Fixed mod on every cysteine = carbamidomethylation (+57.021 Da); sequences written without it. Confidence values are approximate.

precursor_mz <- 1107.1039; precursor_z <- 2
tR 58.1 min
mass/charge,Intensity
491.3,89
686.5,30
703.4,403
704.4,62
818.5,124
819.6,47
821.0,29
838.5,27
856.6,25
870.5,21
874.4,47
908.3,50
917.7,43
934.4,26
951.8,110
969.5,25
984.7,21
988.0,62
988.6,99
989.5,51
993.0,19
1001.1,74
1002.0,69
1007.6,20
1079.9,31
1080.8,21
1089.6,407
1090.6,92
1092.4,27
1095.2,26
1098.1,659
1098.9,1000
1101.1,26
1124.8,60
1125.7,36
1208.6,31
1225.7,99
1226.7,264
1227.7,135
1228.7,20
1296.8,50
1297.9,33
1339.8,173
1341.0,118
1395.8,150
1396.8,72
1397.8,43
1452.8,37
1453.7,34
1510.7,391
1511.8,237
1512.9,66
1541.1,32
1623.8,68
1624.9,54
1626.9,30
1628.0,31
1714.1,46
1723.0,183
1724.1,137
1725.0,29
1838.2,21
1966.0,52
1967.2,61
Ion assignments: 491.3: y4, 703.4: y6 +LV, 818.5: y7 +D, 917.7: y8 +V, 988.6: y9 +A, 1089.6: y10 +T, 1226.7: y11 +H, 1339.8: y12 +L, 1452.8: y13 +L, 1626.9: y15 +SS, 1714.1: y16 +S, 908.3: y17++ +T, 951.8: y18++ +S, 1001.1: y19++ +V, 874.4: b9, 1124.8: b11 +LH, 1225.7: b12 +T, 1296.8: b13 +A, 1395.8: b14 +V, 1510.7: b15 +D, 1623.8: b16 +L, 1723.0: b17 +V, 1966.0: b19 +NE, 686.5: y6-NH3, 856.6: b9-H2O, 969.5: b10-H2O, 1098.1: prec-H2O++, 704.4: y6 iso1, 819.6: y7 iso1, 989.5: y9 iso1, 1090.6: y10 iso1, 1125.7: b11 iso1, 1227.7: y11 iso1, 1297.9: b13 iso1, 1341.0: y12 iso1, 1396.8: b14 iso1, 1453.7: y13 iso1, 1511.8: b15 iso1, 1624.9: b16 iso1, 1628.0: y15 iso1, 1724.1: b17 iso1, 1967.2: b19 iso1
Suggested sequence: LVVSTSSSLLHTAVDLVNETK 99%
Chemical formula: C96H165N25O34 | Calculated mass: 2212.1951 Da | Share of listed intensity explained: 75% | Order taken from the database: L1-V2, N18-E19, T20-K21

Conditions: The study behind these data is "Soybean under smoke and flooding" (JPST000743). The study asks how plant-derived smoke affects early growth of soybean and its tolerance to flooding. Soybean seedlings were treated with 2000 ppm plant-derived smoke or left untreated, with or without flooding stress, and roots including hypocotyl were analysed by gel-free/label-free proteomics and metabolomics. The sample: organism: Glycine max. Proteins were cut into peptides with trypsin. Mass spectrometer used: LTQ Orbitrap. Fragment masses are of low resolution, good to about 0.5 m/z.